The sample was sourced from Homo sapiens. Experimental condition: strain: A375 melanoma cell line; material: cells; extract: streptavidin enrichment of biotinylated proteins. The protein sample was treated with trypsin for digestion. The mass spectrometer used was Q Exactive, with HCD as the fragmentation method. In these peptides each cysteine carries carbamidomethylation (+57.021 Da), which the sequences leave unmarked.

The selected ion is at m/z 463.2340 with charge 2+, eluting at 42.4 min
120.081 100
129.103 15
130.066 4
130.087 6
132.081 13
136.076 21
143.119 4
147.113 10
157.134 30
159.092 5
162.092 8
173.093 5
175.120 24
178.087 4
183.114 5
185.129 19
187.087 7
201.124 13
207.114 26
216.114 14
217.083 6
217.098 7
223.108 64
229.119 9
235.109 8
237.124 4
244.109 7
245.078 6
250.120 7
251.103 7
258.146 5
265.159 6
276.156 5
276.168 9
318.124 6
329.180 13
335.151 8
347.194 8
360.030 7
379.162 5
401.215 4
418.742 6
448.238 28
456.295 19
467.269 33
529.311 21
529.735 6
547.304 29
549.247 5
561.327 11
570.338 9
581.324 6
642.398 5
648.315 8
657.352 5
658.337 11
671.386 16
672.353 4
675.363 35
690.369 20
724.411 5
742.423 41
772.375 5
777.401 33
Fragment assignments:
* 136.08 = immonium Y
* 175.12 = y1
* 223.11 = a2
* 251.10 = b2
* 318.12 = y2-NH3
* 335.15 = y2
* 379.16 = b3
* 448.24 = y3
* 547.30 = y4
* 658.34 = y5-NH3
* 675.36 = y5
Proposed peptide: SYQVICR (99%)
Mass error: +5.1 ppm
Explained intensity: 27%
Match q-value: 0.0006
Organism: Homo sapiens
Stretches of unproven order: S1-Y2